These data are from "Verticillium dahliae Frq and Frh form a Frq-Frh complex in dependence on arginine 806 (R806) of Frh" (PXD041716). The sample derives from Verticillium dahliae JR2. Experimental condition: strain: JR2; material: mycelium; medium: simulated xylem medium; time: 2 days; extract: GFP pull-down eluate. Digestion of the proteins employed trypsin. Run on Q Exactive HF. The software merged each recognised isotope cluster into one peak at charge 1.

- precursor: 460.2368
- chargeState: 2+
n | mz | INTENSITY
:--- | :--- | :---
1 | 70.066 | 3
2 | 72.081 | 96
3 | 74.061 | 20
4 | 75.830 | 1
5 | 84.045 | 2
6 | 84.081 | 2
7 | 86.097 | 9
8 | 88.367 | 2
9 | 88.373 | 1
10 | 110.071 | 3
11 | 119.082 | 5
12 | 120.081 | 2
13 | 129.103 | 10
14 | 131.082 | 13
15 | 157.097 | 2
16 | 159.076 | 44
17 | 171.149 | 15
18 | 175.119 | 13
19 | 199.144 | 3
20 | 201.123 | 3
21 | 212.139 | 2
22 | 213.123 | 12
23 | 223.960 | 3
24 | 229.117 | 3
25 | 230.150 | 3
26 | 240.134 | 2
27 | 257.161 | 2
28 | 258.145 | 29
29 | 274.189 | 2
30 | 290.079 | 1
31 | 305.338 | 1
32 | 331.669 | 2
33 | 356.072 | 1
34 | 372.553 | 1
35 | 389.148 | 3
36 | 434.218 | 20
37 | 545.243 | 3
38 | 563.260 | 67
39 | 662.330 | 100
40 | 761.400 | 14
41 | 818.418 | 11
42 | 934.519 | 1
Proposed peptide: TGVVEC(cam)VR
Conf.: 99%
Other candidates: none
Mods: carbamidomethylation on C6; Formula: C37H66N12O13S; Theoretical neutral mass: 918.4593 Da; Precursor error: -0.3 ppm; Share of listed intensity explained: 90%; Bonds covered: 7 of 7; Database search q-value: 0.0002; Precursor neutral mass: 918.459 Da; Order not fixed by the main ion series: none
Matched peaks: 662.330 y5+; 72.081 imm(V); 563.260 y4+; 159.076 b2+; 258.145 b3+; 434.218 y3+; 74.061 a1+; 171.149 int(VV-CO); 761.400 y6+; 175.119 y1+; 131.082 a2+; 818.418 y7+; 129.103 int(GV-CO); 199.144 int(VV); 201.123 int(VE-CO); 229.117 int(VE); 389.148 int(VEC(cam)); 230.150 a3+; 331.669 y5++; 84.045 imm(E-H2O); 274.189 y2+; 240.134 b3-H2O+; 157.097 int(GV); 257.161 y2-NH3+; 290.079 int(EC(cam))